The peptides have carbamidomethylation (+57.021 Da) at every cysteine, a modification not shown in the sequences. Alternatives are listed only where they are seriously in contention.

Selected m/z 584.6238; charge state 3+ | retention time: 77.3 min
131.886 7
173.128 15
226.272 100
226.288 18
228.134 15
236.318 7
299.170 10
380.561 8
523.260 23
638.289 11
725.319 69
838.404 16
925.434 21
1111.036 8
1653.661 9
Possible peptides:
* VQASLAEGASLSDAW(kyn)SR	0.35
Fragment annotation: 725.319 [y6]; 523.260 [y4]; 925.434 [y8]; 838.404 [y7]; 228.134 [b2]; 638.289 [y5]; 299.170 [b3]

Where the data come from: Species in the dataset: Synechocystis sp. PCC 6803 and Chlamydomonas reinhardtii. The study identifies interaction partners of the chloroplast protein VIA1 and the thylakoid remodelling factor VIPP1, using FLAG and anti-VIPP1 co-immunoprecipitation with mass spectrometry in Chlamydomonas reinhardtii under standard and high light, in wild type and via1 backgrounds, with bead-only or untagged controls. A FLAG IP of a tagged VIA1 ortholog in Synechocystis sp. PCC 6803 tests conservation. Experimental condition: extract: co-immunoprecipitation eluate, in-gel trypsin digest. Peptides were produced with trypsin as the protease. Ions fragmented via HCD.